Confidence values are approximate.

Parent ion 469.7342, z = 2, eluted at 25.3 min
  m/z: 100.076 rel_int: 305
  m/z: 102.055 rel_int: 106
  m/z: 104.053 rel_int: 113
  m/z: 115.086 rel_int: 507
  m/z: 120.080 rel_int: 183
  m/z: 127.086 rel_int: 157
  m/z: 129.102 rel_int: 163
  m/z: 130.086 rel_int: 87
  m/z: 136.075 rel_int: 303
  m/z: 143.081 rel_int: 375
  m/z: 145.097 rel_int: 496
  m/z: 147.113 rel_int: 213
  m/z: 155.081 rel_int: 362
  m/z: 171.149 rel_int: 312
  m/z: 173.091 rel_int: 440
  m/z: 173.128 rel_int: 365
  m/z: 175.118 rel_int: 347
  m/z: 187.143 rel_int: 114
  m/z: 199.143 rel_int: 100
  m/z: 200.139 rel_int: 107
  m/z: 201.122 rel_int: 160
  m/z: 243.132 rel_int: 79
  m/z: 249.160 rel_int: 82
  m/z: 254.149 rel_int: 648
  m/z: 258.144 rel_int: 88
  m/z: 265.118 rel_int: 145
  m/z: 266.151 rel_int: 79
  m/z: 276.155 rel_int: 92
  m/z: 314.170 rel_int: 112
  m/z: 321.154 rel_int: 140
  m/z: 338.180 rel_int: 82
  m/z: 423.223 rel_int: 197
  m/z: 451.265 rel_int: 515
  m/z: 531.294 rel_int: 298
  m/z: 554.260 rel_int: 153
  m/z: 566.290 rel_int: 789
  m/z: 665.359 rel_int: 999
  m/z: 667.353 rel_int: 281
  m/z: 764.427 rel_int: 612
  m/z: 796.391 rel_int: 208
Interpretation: AAELMFEK, probability 99%
Chemical formula: C42H67N9O13S
Calculated monoisotopic mass: 937.4579 Da
Precursor mass error: -4.3 ppm
Share of listed intensity explained: 26%
Bonds covered: 6 of 7
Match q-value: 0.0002
Peaks accounted for: y1 (147.113), y2 (276.155), y3 (423.223), y4 (554.260), y5 (667.353), y6 (796.391), b2 (143.081), y1-H2O (129.102), y1-NH3 (130.086), y2-H2O (258.144), a2 (115.086), internal AEL (314.170), immonium E (102.055), immonium M (104.053), immonium F (120.080)

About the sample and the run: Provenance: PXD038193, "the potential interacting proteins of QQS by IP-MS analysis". Taxon: Arabidopsis thaliana. Conditions of this sample: material: anthers; time: flower stage 12-15; genotype: QQS overexpression (35S:QQS-GFP); extract: anti-GFP immunoprecipitation. The protein sample was treated with trypsin for digestion. Spectra were recorded on LTQ using HCD fragmentation.